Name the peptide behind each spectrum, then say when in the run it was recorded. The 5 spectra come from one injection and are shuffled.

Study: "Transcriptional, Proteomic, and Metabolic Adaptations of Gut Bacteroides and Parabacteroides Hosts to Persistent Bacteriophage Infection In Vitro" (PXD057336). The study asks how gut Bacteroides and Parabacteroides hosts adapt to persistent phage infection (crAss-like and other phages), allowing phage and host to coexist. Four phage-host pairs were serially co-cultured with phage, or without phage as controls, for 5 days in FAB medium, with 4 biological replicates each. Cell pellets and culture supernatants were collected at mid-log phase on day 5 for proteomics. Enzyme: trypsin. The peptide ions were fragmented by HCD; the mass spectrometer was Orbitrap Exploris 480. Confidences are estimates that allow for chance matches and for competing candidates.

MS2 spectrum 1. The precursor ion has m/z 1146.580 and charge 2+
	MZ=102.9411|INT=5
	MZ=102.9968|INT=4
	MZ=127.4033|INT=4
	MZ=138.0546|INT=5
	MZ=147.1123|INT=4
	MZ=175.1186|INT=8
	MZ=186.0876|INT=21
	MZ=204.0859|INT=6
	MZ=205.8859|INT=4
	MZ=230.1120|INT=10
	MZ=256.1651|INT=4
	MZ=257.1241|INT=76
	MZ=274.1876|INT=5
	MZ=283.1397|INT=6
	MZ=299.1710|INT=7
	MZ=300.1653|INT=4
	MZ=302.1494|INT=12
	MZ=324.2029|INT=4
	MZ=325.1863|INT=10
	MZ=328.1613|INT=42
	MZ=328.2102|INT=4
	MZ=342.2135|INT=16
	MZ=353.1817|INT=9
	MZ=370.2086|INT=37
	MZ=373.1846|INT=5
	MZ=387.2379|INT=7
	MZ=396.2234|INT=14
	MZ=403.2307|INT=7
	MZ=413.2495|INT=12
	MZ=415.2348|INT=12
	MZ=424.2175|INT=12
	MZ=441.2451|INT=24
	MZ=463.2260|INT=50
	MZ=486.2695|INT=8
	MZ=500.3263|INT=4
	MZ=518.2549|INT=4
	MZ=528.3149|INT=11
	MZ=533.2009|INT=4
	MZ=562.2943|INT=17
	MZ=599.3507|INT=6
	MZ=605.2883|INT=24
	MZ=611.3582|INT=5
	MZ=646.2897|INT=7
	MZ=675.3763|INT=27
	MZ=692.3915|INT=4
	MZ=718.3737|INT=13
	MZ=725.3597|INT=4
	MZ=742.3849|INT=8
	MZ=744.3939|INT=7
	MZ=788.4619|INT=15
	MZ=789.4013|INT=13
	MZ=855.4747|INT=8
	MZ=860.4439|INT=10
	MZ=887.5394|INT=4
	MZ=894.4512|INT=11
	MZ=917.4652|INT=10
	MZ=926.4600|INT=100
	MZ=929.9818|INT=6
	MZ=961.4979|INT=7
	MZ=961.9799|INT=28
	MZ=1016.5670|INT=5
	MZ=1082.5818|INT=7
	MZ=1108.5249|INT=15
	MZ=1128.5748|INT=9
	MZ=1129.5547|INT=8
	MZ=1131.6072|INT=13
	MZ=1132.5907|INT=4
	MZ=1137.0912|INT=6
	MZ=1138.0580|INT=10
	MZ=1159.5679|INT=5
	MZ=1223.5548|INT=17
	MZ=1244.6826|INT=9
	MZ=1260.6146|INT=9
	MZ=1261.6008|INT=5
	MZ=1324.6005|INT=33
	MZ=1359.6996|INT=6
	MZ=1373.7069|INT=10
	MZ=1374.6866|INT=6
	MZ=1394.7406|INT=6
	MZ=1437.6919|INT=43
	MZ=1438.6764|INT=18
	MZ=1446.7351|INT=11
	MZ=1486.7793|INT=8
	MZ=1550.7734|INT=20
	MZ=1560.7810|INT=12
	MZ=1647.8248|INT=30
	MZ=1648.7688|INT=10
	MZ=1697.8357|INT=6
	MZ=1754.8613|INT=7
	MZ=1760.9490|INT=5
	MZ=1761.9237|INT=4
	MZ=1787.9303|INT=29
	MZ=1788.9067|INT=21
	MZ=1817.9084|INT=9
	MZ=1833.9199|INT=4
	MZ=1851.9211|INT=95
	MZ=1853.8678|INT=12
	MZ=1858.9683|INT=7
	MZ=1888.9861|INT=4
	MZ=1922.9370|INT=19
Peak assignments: y1 = 175.12 | y2 = 274.19 | y3 = 403.23 | y4 = 518.25 | y5 = 605.29 | y6 = 718.37 | y7 = 789.40 | y8 = 860.44 | y9 = 961.50 | y10 = 1108.52 | y11 = 1223.55 | y12 = 1324.60 | y13 = 1437.69 | y14 = 1550.77 | y15 = 1697.84 | y16 = 1754.86 | y17 = 1851.92 | y17 2+ = 926.46 | y18 = 1922.94 | y18 2+ = 961.98 | b2 = 186.09 | b3 = 257.12 | b4 = 370.21 | b5 = 441.25 | b8 = 742.38 | b9 = 855.47 | y14-CH4SO = 1486.78 | y17-H2O = 1833.92 | y17-H2O 2+ = 917.47 | y18-CH4SO 2+ = 929.98 | b4-NH3 = 353.18 | b5-NH3 = 424.22 | b8-NH3 = 725.36 | a4 = 342.21 | a5 = 413.25 | parent-NH3 2+ = 1138.06 | internal AIA = 256.17 | internal NAI = 299.17 | internal PGF = 302.15 | internal APGF = 373.18 | internal PGFI = 415.23 | internal PGFIL = 528.31
Best candidate: ANAIAPGFILTDM[+15.9949]TAALSDEVR
Certainty: 0.99
Retention time: 101.1 min

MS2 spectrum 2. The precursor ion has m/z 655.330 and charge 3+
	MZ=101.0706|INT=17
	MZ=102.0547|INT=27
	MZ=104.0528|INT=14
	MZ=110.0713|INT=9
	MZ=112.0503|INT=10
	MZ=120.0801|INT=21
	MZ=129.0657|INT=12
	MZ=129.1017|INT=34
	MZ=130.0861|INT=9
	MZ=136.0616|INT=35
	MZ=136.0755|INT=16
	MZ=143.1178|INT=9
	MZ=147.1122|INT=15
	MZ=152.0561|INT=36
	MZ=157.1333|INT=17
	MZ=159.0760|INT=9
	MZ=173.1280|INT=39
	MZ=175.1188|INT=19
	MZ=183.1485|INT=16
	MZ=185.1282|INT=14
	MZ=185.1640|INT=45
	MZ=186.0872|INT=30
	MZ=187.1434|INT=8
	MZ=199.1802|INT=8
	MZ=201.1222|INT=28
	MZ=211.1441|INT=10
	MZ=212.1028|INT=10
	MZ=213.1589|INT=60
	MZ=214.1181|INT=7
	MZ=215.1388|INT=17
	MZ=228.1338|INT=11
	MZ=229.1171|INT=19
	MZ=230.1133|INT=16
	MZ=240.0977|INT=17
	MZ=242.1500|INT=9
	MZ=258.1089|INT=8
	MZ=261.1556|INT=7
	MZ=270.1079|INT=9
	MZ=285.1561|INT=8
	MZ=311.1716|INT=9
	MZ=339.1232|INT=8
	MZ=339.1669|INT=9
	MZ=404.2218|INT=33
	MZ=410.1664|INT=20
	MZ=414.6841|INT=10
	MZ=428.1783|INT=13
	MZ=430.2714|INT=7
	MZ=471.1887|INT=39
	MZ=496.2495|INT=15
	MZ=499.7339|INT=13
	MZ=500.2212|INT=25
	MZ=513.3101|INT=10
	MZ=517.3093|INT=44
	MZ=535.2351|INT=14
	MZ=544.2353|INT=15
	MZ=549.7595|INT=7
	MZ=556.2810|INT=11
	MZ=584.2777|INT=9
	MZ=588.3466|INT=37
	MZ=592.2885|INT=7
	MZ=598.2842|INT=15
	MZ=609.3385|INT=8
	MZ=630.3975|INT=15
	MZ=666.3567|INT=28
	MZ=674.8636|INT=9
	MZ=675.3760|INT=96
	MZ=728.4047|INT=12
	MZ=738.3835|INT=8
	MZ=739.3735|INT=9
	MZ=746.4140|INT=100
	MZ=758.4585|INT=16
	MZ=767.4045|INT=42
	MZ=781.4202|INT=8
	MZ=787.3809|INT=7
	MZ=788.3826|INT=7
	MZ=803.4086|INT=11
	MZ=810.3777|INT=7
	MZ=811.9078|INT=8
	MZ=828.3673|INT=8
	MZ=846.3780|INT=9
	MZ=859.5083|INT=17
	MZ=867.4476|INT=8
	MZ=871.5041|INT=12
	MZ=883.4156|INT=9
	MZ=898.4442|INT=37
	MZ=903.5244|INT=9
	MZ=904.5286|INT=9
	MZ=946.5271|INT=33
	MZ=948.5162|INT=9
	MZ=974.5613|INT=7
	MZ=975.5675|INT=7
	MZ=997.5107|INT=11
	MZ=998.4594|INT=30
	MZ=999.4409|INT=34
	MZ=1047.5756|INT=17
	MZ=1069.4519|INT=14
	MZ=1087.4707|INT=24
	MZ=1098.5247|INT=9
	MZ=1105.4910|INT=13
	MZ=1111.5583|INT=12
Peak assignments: y1 = 175.12 | y3 = 404.22 | y4 = 517.31 | y5 = 588.35 | y6 = 675.38 | y7 = 746.41 | y8 = 859.51 | y9 = 946.53 | y10 = 1047.58 | b3 = 270.11 | b5 = 428.18 | b7 = 598.28 | b9 = 846.38 | b12 = 1105.49 | y7-H2O = 728.40 | b4-H2O = 339.12 | b5-H2O = 410.17 | b9-H2O = 828.37 | b12-H2O = 1087.47 | internal ASA-H2O = 212.10 | internal ASA = 230.11 | internal AGI = 242.15 | imm(Q) = 101.07 | imm(M) = 104.05
Best candidate: DGPSAGITM[+15.9949]ATSLASALTQR
Certainty: 0.99
Probably co-isolated: GQVTELGAVNVMTGIYTGR (3+), giving b2 = 186.09 | b3 = 285.16 | y4 = 496.25 | y5 = 609.34 | y6 = 666.36 | y7 = 767.40 | y8 = 898.44 | y9 = 997.51 | y10 = 1111.56
Retention time: 109.9 min

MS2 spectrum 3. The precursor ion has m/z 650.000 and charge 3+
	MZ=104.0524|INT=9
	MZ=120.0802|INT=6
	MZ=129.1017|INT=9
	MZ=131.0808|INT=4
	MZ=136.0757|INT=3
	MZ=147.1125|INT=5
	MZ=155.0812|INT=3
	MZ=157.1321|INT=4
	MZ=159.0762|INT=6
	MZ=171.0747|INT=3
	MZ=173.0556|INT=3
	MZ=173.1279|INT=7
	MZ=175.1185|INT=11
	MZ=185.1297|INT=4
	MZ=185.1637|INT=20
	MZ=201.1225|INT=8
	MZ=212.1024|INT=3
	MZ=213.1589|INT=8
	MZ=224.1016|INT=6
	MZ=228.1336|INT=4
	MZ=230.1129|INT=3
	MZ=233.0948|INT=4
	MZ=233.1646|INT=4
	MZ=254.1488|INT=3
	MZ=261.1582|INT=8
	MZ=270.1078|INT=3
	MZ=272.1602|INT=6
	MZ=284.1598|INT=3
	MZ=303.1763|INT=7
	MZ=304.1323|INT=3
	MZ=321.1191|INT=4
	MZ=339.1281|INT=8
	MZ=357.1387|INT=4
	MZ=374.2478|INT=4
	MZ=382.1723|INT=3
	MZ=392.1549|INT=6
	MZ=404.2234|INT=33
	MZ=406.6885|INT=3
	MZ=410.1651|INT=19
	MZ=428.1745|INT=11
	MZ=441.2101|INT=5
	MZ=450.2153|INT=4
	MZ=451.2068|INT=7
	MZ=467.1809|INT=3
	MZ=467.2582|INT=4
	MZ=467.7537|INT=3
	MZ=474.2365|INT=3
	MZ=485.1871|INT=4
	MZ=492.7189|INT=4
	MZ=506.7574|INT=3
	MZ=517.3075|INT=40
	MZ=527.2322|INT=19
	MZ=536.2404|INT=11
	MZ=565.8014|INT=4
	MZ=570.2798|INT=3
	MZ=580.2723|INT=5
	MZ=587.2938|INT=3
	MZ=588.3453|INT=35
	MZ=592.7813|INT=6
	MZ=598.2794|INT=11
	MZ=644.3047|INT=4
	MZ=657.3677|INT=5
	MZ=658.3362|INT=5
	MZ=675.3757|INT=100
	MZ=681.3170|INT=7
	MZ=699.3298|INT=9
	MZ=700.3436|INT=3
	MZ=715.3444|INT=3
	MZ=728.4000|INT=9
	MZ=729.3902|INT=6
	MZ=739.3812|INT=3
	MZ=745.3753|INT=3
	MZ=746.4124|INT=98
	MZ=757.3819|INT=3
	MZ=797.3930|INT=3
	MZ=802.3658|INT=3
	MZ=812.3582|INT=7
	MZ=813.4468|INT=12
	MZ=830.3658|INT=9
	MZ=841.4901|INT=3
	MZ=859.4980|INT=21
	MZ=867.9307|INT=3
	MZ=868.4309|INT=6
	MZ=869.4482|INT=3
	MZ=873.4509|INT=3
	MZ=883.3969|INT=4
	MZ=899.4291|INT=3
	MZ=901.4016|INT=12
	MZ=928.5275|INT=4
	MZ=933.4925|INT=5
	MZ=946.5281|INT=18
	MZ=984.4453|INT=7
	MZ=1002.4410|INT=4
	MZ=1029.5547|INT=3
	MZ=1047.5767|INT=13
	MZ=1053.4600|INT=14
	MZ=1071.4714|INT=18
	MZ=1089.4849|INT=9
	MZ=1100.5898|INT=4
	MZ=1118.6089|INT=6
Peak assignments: y1 = 175.12 | y2 = 303.18 | y3 = 404.22 | y4 = 517.31 | y5 = 588.35 | y6 = 675.38 | y7 = 746.41 | y8 = 859.50 | y9 = 946.53 | y10 = 1047.58 | y11 = 1118.61 | b2 = 173.06 | b3 = 270.11 | b4 = 357.14 | b5 = 428.17 | b7 = 598.28 | b8 = 699.33 | b9 = 830.37 | b10 = 901.40 | b11 = 1002.44 | b12 = 1089.48 | y6-H2O = 657.37 | y7-H2O = 728.40 | y7-NH3 = 729.39 | y8-H2O = 841.49 | y9-H2O = 928.53 | y10-H2O = 1029.55 | y11-H2O = 1100.59 | b4-H2O = 339.13 | b5-H2O = 410.17 | b6-H2O = 467.18 | b7-H2O = 580.27 | b8-H2O = 681.32 | b9-H2O = 812.36 | b10-H2O = 883.40 | b11-H2O = 984.45 | b12-H2O = 1071.47 | internal SA-CO = 131.08 | internal GP = 155.08 | internal LA-CO = 157.13 | internal SA = 159.08 | internal SL-CO = 173.13 | internal LA = 185.13 | internal SL = 201.12 | internal TQ-H2O = 212.10 | internal TQ = 230.11 | internal TM = 233.09 | internal GIT-H2O = 254.15 | internal GIT = 272.16 | internal TMA = 304.13 | imm(M) = 104.05
Best candidate: DGPSAGITMATSLASALTQR
Certainty: 0.99
Retention time: 110.2 min

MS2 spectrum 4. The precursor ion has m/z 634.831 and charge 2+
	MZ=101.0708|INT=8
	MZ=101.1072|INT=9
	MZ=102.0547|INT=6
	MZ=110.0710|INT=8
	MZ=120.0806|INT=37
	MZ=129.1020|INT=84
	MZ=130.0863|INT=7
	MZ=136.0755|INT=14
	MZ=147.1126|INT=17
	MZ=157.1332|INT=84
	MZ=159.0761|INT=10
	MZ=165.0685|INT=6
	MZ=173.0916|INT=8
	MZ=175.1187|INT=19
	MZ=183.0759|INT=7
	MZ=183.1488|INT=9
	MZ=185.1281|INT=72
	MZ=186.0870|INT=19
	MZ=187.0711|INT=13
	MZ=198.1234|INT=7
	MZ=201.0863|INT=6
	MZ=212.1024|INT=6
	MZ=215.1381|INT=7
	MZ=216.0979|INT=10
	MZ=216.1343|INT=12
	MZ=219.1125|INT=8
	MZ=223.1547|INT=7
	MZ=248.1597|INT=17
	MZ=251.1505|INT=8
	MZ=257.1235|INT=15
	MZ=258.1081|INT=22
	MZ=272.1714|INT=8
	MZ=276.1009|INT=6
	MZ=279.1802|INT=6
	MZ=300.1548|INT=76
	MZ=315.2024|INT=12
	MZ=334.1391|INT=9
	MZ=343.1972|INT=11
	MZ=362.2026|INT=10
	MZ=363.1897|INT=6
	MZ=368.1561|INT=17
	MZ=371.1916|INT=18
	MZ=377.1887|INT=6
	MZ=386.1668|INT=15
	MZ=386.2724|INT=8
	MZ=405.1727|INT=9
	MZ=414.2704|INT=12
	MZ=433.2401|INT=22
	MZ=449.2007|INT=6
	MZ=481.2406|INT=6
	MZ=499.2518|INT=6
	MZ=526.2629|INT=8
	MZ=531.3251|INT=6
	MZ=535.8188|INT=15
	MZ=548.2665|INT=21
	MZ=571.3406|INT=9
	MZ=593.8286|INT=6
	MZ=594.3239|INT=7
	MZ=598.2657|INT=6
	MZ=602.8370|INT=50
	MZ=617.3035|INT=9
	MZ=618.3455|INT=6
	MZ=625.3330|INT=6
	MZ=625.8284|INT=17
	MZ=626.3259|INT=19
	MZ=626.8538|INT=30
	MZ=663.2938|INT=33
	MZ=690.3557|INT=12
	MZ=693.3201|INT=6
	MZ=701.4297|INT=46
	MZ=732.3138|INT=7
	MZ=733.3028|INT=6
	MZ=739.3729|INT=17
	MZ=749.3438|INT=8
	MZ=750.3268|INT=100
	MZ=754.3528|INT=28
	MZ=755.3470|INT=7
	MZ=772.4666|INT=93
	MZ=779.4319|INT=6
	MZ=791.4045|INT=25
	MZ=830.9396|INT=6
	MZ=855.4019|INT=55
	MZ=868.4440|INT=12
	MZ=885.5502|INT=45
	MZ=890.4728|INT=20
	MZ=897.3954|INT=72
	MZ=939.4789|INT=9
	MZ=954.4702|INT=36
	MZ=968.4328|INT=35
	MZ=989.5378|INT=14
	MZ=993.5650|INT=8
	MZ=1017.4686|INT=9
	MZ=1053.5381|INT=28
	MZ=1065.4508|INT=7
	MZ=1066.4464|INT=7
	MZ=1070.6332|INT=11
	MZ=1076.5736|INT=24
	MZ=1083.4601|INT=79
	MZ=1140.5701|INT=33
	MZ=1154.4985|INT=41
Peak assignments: y1 = 175.12 | y4 = 598.27 | y6 = 754.35 | y7 = 855.40 | y8 = 954.47 | y9 = 1053.54 | y10 = 1140.57 | b2 = 216.13 | b3 = 315.20 | b4 = 414.27 | y6-CH4SO = 690.36 | y7-CH4SO = 791.40 | y8-CH4SO = 890.47 | y9-CH4SO = 989.54 | y10-CH4SO = 1076.57 | b2-H2O = 198.12 | a1 = 101.11 | a4 = 386.27 | parent-CH4SO 2+ = 602.84 | parent-H2O 2+ = 625.83 | parent-NH3 2+ = 626.33 | imm(E) = 102.05 | imm(F) = 120.08
Best candidate: KSVVTGVEM[+15.9949]FR
Certainty: 0.90
Probably co-isolated: IADAFSNDANTK (2+), giving y1 = 147.11 | b2 = 185.13 | y2 = 248.16 | b3 = 300.15 | y3 = 362.20 | b4 = 371.19 | y4 = 433.24 | y5 = 548.27 | y7 = 749.34
Retention time: 47.1 min

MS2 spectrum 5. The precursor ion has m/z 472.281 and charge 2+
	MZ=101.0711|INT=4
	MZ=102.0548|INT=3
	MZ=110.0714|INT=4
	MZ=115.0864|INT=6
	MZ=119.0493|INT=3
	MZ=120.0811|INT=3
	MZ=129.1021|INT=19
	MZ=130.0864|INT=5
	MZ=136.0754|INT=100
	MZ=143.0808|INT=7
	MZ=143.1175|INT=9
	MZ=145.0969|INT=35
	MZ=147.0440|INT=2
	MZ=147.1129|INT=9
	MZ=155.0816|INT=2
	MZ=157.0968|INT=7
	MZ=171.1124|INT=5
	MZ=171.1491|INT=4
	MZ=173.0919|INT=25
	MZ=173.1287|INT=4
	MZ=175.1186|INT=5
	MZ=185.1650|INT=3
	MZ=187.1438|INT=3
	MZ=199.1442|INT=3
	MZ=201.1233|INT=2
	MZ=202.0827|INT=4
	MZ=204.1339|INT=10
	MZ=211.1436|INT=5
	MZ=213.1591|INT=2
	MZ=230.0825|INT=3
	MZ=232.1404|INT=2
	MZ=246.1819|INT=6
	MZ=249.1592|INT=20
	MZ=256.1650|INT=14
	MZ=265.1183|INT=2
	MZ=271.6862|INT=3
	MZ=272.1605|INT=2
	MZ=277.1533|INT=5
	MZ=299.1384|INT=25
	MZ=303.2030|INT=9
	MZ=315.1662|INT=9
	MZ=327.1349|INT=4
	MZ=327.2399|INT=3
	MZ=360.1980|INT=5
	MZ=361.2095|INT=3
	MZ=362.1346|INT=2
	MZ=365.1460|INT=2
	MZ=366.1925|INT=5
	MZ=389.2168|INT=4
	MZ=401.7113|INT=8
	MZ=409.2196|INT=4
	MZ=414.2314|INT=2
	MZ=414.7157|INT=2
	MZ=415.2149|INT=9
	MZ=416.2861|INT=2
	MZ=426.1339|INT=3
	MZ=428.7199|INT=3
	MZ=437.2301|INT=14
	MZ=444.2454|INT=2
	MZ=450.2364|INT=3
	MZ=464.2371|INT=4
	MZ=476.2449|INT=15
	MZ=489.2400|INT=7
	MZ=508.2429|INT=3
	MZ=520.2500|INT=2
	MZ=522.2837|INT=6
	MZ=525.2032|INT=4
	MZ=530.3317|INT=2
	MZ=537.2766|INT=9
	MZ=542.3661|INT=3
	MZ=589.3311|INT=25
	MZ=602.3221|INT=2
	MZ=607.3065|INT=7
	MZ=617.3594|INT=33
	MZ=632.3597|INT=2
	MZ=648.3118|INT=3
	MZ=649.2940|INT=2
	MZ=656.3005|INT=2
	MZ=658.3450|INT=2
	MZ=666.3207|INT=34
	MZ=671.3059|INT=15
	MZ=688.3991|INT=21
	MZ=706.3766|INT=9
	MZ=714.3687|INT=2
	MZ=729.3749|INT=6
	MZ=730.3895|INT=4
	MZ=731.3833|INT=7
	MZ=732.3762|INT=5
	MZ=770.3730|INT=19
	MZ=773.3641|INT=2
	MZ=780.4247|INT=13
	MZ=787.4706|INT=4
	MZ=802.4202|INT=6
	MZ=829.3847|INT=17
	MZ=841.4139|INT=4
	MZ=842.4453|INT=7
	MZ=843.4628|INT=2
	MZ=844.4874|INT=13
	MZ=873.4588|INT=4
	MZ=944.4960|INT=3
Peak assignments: y1 = 147.11 | y5 = 389.22 | y6 = 476.24 | y7 = 589.33 | y8 = 688.40 | y9 = 787.47 | y10 = 844.49 | b2 = 157.10 | b3 = 256.17 | y1-NH3 = 130.09 | y2-NH3 = 201.12 | y4-NH3 = 315.17 | y10-NH3 2+ = 414.23 | a2 = 129.10
Best candidate: VGVVLSGGGAK
Certainty: 0.99
Probably co-isolated: TAVYM[+15.9949]DVK (2+), giving b2 = 173.09 | y2 = 246.18 | b3 = 272.16 | y3 = 361.21 | y4 = 508.24 | y5 = 671.31 | y6 = 770.37 | y7 = 841.41
Retention time: 45.6 min